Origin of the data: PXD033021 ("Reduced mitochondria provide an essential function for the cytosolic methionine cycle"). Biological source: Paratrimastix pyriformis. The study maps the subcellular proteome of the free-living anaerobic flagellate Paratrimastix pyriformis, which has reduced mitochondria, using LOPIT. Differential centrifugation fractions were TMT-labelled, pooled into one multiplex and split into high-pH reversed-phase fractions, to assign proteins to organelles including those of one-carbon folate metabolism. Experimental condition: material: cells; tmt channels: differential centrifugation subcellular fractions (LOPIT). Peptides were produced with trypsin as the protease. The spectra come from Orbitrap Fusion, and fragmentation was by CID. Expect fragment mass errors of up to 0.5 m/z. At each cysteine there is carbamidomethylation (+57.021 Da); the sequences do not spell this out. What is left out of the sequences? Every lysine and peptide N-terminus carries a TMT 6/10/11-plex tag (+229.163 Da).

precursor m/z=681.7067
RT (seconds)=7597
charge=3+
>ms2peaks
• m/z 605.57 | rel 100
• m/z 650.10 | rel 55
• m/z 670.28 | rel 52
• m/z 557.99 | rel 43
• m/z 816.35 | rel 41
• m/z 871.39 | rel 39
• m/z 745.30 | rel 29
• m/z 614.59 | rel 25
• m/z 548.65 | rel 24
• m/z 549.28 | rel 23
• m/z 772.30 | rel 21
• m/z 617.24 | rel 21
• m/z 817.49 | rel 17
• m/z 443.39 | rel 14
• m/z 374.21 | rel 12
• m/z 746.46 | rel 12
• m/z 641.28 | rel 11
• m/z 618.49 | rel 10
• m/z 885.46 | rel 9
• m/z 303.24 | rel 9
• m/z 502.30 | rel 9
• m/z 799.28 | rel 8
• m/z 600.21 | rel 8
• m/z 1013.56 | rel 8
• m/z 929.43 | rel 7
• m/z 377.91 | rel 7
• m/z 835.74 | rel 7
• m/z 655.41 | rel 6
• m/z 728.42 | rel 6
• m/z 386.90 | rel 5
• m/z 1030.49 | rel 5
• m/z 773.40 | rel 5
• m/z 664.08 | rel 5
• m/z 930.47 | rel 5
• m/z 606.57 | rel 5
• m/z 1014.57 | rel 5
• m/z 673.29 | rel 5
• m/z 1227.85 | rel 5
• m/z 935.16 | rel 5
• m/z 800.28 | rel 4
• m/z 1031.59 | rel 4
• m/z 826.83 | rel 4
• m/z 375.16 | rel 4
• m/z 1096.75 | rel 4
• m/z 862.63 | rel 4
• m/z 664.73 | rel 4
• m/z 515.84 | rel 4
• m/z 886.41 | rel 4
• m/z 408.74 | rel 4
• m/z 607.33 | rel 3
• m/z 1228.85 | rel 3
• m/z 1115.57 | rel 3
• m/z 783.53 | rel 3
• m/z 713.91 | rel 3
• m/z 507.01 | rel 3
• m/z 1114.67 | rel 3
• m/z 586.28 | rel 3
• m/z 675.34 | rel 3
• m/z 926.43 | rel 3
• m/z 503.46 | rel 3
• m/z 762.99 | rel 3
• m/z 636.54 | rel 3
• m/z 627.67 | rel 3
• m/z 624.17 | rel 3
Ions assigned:
605.57: b10-H2O++
650.10: b11++
557.99: b9++
816.35: y7+
871.39: b15++
745.30: y6+
614.59: b10++
549.28: b9-H2O++ or b9-NH3++
772.30: b6+
617.24: y5+
817.49: y7+ M+1
443.39: b7++
374.21: y3+
746.46: y6+ M+1
641.28: b11-H2O++ or b11-NH3++
885.46: b7+
303.24: y2+
502.30: y4+
799.28: y7-NH3+
600.21: y5-NH3+
1013.56: b8+
929.43: y8+
655.41: b5-H2O+
1030.49: y9+
773.40: b6+ M+1
1014.57: b8+ M+1
673.29: b5+
800.28: y7-NH3+ M+1
1031.59: y9+ M+1
375.16: y3+ M+1
515.84: y9++
886.41: b7+ M+1
408.74: y7++
713.91: b12++
1114.67: b9+
586.28: b4+
503.46: y4+ M+1
636.54: y11++
Peptide candidates:
1) AGVESVLQTLAQDQAQR | 0.99
Modifications: only the fixed ones; Chemical formula: C83[13C]4H148N25[15N]O30; Mass error: +1.1 ppm; Share of listed intensity explained: 76%; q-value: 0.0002; Protein's organism: Paratrimastix pyriformis; Observed mass: 2042.098 Da; Residues whose order the peaks leave open: A1-E4, Q16-R17